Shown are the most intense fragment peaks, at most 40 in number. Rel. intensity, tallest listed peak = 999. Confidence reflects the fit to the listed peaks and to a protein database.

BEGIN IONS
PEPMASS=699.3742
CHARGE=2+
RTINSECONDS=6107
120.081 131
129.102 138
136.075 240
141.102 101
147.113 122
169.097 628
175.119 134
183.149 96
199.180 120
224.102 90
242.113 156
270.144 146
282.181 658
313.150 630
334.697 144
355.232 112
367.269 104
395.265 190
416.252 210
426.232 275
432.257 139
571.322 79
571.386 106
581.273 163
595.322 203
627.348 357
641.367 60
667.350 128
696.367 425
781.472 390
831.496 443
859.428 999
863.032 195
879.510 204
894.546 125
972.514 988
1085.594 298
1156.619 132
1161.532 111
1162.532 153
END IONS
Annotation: {"175.119": "y1", "432.257": "y4", "595.322": "y5", "696.367": "y6", "859.428": "y7", "972.514": "y8", "1085.594": "y9", "627.348": "y11^2", "242.113": "b2", "313.150": "b3", "426.232": "b4", "224.102": "b2-H2O", "141.102": "internal PA-CO", "169.097": "internal PA", "282.181": "internal PAI", "395.265": "internal PAIL", "136.075": "Imm-Y"}
Sequences that fit:
1) (+43.01)-TPAILYTYSGLR (99%)
Chemical formula: C64H100N16O19 | Matched intensity: 64% | Protein match: Cleavage and polyadenylation specificity factor subunit 7 (CPSF7, Q8N684) | Position in protein: 67-78 | Protein's organism: Homo sapiens | Neutral mass: 1396.734 Da | Order not shown by the fragments: S9-L11

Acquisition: Species of origin: Homo sapiens. Recorded for this sample: strain: U2OS; treatment: hydroxyurea; time: 2 h; extract: His10-SUMO-2 conjugate purification (denaturing). Cleaved with trypsin. Ions fragmented via HCD.